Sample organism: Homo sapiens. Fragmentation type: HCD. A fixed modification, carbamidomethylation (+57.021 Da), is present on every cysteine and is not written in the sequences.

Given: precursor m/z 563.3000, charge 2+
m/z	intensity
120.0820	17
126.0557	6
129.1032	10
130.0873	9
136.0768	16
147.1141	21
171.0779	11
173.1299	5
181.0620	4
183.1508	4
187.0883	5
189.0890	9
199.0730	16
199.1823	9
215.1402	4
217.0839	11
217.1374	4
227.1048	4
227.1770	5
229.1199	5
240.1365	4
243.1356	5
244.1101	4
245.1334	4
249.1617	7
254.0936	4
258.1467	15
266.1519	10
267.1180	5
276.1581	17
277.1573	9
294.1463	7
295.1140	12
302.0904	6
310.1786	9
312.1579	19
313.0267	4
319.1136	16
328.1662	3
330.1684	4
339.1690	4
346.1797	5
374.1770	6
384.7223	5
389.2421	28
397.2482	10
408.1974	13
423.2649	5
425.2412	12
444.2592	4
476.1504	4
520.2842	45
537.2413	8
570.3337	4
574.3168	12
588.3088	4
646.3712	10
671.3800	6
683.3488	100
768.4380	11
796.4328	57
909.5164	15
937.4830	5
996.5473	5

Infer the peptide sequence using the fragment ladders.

The neutral mass of the precursor (m/z 563.3000, 2+) is 1124.585 Da.

y series, C-terminal end first, starting from the mass of water plus a proton (19.018):
y1 147.1141: +128.0963 = K
y2 276.1581: +129.0440 = E
y3 389.2421: +113.0840 = L/I
y4 520.2842: +131.0421 = M
y5 683.3488: +163.0646 = Y
y6 796.4328: +113.0840 = L/I
y7 909.5164: +113.0836 = L/I
y8 996.5473: +87.0309 = S
Mass difference, last y ion to MH+: 129.05 = E

For the b series, read from the N-terminus and start from a proton (1.007):
b2 217.0839: +216.0766 = a gap that fits D + T, or E + S (order open)
b3 330.1684: +113.0845 = L/I

The matched peptide is ESLLYMLEK, calculated mass 1124.579 Da. The mass differences alone cannot distinguish L from I.

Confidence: 99%
Peaks accounted for: y1 (147.1141); y2 (276.1581); y3 (389.2421); y4 (520.2842); y5 (683.3488); y6 (796.4328); y7 (909.5164); y8 (996.5473); b2 (217.0839); b3 (330.1684); y1-H2O (129.1032); y1-NH3 (130.0873); y2-H2O (258.1467); b2-H2O (199.0730); b3-H2O (312.1579); b4-H2O (425.2412); b5-H2O (588.3088); a2 (189.0890); int LL-CO (199.1823); int LE-CO (215.1402); int ML-CO (217.1374); int LL (227.1770); int LE (243.1356); int ML (245.1334); int LY-CO (249.1617); int YM-CO (267.1180); int LY (277.1573); int YM (295.1140); int MLE (374.1770); int LYM (408.1974); int YMLE (537.2413); imm. Y (136.0768)